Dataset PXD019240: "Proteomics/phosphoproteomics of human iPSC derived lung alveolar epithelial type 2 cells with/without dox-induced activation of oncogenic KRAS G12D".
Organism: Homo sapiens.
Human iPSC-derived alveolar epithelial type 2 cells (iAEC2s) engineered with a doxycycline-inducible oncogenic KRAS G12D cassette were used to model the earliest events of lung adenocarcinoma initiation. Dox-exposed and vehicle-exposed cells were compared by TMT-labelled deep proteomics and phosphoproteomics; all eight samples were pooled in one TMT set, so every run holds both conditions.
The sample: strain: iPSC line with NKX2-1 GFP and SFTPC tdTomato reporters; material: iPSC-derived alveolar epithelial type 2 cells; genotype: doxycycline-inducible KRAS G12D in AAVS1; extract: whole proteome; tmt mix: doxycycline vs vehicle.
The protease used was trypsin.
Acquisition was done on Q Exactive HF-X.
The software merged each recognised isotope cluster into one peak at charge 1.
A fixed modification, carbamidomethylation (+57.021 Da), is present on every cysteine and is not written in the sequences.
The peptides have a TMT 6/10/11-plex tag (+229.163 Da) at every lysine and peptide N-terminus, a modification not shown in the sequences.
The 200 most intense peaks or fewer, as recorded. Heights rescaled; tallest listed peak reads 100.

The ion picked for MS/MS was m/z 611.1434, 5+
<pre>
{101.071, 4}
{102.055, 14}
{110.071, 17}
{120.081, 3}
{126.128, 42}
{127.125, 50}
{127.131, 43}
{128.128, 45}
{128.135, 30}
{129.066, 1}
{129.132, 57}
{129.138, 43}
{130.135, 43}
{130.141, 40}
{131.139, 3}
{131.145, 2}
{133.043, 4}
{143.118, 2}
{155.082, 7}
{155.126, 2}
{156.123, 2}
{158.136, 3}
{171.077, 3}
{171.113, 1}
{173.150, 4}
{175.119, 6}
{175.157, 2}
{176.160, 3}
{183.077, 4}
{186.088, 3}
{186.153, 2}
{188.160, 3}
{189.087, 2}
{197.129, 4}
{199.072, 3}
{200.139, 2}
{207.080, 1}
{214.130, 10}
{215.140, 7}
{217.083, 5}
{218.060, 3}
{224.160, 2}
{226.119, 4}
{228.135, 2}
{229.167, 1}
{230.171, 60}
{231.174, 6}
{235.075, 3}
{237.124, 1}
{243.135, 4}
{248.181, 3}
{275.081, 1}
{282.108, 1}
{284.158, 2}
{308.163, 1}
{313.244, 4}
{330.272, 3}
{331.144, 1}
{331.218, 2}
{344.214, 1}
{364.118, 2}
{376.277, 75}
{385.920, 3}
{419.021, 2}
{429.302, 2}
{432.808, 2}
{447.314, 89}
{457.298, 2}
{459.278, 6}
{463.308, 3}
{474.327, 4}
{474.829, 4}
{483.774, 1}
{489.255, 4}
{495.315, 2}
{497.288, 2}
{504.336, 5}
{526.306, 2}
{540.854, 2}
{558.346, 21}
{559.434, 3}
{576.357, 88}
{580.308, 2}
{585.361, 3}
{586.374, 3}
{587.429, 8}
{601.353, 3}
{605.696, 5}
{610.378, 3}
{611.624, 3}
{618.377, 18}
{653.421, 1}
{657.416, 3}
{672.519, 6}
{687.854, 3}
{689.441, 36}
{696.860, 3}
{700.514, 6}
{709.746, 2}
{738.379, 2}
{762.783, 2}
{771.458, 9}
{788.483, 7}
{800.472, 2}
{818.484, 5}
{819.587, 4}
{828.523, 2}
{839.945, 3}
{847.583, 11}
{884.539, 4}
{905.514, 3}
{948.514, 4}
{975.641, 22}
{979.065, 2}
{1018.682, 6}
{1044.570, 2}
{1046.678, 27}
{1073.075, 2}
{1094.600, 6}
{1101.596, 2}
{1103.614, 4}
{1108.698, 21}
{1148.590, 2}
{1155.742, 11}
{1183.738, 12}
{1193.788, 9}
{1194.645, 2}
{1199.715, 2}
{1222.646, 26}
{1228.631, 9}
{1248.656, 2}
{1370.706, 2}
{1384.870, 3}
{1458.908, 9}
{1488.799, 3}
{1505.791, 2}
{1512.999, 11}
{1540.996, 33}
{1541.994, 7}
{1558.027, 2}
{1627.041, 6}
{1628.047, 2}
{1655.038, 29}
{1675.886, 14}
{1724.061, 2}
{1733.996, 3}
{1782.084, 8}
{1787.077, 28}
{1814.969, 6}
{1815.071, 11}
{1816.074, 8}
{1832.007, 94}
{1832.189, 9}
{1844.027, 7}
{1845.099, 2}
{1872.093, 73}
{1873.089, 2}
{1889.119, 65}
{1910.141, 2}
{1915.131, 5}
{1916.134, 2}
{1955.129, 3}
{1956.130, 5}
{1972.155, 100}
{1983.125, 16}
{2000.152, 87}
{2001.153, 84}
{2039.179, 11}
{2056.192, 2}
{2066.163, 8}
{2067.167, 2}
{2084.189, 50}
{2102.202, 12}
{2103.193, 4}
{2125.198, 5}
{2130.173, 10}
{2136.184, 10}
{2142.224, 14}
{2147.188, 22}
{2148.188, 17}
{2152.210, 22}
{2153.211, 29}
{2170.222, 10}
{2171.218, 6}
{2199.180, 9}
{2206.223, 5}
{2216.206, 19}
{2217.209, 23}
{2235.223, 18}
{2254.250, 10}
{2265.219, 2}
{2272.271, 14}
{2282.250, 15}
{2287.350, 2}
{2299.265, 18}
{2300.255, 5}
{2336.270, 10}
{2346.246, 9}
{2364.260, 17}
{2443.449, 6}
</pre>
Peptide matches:
#1 KIFQAHKNCGQM[+15.9949]SEIEAK (confident, 99%)
Mods: oxidation on M12
Bond coverage: 17 of 17
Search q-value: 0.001
Protein match: Talin-1 (TLN1, Q9Y490)
Protein positions: 278-295
Precursor neutral mass: 3050.681 Da
Peak identities: 101.071 is imm. Q; 102.055 is imm. E; 110.071 is imm. H; 120.081 is imm. F; 126.128 is reporter ion; 127.125 is reporter ion; 127.131 is reporter ion; 128.128 is reporter ion; 128.135 is reporter ion; 129.132 is reporter ion; 129.138 is reporter ion; 130.135 is reporter ion; 130.141 is reporter ion; 131.139 is reporter ion; 131.145 is reporter ion; 133.043 is imm. C(cam); 186.088 is internal GQ; 189.087 is internal SE-CO; 199.072 is internal SE-H2O; 207.080 is internal M[+15.9949]S-CO; 215.140 is internal EI-CO; 217.083 is internal SE; 218.060 is internal CG; 224.160 is y2^2; 230.171 is cleaved tag; 231.174 is cleaved tag+i; 235.075 is internal M[+15.9949]S; 243.135 is internal EI; 275.081 is internal NC; 364.118 is internal M[+15.9949]SE; 376.277 is y1; 429.302 is y2-H2O; 447.314 is y2; 558.346 is y3-H2O; 559.434 is a1; 576.357 is y3; 587.429 is b1; 605.696 is b9^3; 672.519 is a2; 689.441 is y4; 700.514 is b2; 800.472 is y5-H2O; 818.484 is y5; 819.587 is a3; 847.583 is b3; 905.514 is y6; 975.641 is b4; 1018.682 is a5; 1046.678 is b5; 1155.742 is a6; 1183.738 is b6; 1512.999 is a7; 1540.996 is b7; 1541.994 is b7+i; 1627.041 is a8; 1628.047 is a8+i; 1655.038 is b8; 1787.077 is a9; 1815.071 is b9; 1816.074 is b9+i; 1872.093 is b10; 1873.089 is b10+i; 1972.155 is a11; 1983.125 is b11-NH3; 2000.152 is b11; 2001.153 is b11+i; 2130.173 is b12-NH3; 2147.188 is b12; 2148.188 is b12+i; 2170.222 is b13-CH4SO; 2171.218 is b13-CH4SO+i; 2216.206 is b13-H2O; 2217.209 is b13-H2O+i; 2299.265 is b14-CH4SO; 2300.255 is b14-CH4SO+i; 2346.246 is b14-NH3